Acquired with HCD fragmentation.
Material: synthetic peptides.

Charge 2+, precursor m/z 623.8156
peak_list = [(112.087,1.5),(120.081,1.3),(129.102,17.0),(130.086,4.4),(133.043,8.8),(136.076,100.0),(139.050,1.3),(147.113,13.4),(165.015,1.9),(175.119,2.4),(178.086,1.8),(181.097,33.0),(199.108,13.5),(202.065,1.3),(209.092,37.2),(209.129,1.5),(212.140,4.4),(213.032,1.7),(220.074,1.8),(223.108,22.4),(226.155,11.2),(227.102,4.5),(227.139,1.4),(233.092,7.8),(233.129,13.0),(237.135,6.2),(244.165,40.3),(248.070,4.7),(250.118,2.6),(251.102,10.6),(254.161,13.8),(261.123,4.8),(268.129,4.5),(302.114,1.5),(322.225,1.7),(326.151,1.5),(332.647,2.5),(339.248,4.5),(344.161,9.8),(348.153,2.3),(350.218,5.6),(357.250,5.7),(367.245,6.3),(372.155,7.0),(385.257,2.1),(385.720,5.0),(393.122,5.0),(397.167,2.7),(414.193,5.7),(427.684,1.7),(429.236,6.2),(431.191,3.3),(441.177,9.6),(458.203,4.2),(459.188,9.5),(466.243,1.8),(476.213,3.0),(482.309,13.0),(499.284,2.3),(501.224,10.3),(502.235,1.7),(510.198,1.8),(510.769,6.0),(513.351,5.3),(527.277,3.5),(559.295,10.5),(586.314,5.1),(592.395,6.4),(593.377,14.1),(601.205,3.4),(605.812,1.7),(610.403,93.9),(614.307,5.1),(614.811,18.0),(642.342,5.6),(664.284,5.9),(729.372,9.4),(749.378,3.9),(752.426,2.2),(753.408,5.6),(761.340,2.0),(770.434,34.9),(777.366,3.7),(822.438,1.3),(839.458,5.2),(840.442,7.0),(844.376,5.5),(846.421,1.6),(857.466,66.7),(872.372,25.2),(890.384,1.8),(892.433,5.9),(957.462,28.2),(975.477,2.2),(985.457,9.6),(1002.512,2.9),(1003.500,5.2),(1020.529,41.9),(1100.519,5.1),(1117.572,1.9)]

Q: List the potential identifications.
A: EPYSC(+57.02)PRLPK
Confidence: firm, 99%
Runners-up: none

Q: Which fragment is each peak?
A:
ion	m/z
imm. R-NH3	112.087
y1-H2O	129.102
y1-NH3	130.086
imm. C(cam)	133.043
imm. Y	136.076
y1	147.113
a2	199.108
b2-H2O	209.092
SC(+57.02)-CO internal	220.074
YS-CO internal	223.108
y2-H2O	226.155
b2	227.102
y2-NH3	227.139
YS-H2O internal	233.092
PY-CO internal	233.129
y2	244.165
SC(+57.02) internal	248.070
YS internal	251.102
PR internal	254.161
PY internal	261.123
PYS internal	348.153
y3	357.250
PRL internal	367.245
b3-H2O	372.155
y6^2	385.720
C(+57.02)PR internal	414.193
y7^2	429.236
b4-H2O	459.188
SC(+57.02)PR internal	501.224
b8^2	502.235
y8^2	510.769
y4	513.351
C(+57.02)PRL internal	527.277
y9^2	559.295
y5-NH3	593.377
y5	610.403
precursor-H2O^2	614.811
y6-NH3	753.408
PYSC(+57.02)PR internal	761.340
y6	770.434
y7-H2O	839.458
y7-NH3	840.442
y7	857.466
b7-H2O	872.372
b7	890.384
b8-H2O	985.457
y8-H2O	1002.512
y8-NH3	1003.500
y8	1020.529
b9	1100.519

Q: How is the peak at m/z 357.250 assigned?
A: The peak at m/z 357.250 is y3: the last 3 residues (LPK), charge 1+.